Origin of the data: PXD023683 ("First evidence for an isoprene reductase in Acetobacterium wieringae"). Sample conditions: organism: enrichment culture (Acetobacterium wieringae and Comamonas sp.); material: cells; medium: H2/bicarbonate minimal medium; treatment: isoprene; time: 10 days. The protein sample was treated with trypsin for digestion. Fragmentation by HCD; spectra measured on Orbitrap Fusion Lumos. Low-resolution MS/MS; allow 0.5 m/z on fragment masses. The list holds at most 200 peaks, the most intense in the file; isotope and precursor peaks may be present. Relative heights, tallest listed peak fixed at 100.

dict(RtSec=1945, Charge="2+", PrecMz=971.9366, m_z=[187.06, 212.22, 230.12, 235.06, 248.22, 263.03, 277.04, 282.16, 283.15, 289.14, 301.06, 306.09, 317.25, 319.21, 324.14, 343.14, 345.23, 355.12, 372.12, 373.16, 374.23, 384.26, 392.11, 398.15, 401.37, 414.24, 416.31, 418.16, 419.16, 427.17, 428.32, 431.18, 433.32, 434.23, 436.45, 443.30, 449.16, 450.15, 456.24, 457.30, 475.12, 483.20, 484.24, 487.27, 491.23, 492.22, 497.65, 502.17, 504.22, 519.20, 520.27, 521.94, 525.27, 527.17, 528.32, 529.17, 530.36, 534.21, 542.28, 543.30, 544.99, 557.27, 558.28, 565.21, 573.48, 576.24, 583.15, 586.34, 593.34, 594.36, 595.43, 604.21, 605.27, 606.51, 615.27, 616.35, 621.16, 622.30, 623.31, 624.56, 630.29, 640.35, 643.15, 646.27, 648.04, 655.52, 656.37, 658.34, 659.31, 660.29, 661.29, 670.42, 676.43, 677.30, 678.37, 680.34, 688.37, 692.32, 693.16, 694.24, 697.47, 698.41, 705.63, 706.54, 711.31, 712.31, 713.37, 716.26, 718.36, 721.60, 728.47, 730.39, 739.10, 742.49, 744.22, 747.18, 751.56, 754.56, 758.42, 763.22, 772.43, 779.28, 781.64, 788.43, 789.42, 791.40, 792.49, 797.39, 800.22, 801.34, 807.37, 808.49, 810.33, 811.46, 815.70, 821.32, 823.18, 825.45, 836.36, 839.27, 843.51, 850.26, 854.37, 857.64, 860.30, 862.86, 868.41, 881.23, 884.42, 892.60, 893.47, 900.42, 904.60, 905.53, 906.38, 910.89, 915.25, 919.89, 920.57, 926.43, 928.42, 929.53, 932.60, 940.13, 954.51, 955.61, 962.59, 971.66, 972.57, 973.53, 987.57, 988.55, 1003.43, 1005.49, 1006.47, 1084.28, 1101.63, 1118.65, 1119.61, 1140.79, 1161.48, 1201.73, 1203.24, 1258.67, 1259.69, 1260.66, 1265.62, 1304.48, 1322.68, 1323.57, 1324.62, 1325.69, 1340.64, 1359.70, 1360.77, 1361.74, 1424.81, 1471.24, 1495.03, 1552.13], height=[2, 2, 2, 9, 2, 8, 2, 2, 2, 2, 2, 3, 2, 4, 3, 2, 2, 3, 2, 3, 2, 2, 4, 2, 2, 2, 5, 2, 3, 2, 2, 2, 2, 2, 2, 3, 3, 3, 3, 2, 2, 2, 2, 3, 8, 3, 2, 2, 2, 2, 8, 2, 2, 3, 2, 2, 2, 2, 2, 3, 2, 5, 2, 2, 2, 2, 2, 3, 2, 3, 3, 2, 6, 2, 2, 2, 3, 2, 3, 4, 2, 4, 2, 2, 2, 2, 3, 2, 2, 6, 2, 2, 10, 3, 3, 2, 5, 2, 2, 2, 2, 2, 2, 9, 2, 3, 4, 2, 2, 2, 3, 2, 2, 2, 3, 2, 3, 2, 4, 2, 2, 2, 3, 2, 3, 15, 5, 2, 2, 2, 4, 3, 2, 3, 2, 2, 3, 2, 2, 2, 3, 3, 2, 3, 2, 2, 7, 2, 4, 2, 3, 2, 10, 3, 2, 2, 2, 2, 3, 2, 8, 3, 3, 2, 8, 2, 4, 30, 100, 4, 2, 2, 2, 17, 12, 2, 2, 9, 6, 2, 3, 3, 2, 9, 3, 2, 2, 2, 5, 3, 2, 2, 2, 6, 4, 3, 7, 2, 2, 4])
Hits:
* DFEGATGM[Oxidation]ITIDANGDATK | almost certain, 99%
Monoisotopic mass: 1941.8626 Da | Backbone bonds with an ion: 15 of 18 | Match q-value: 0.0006 | Observed mass: 1941.859 Da
Matched peaks:
  1005.49 y10
  791.40 y8
  1006.47 y10 isotope
  904.60 y9
  676.43 y7
  235.06 a2
  1118.65 y11
  491.23 y5
  263.03 b2
  520.27 b5
  660.29 b7-H2O
  605.27 y6
  1119.61 y11 isotope
  1322.68 y13
  792.49 y8 isotope
  392.11 b3
  319.21 y3
  807.37 b8-H2O
  449.16 b4
  678.37 b7
  905.53 y9 isotope
  621.16 b6
  677.30 y7 isotope
  1323.57 y13 isotope
  825.45 b8
  1265.62 y12
  797.39 a8
  248.22 y2
  431.18 b4-H2O
  502.17 b5-H2O
  593.34 a6
  661.29 b7-H2O isotope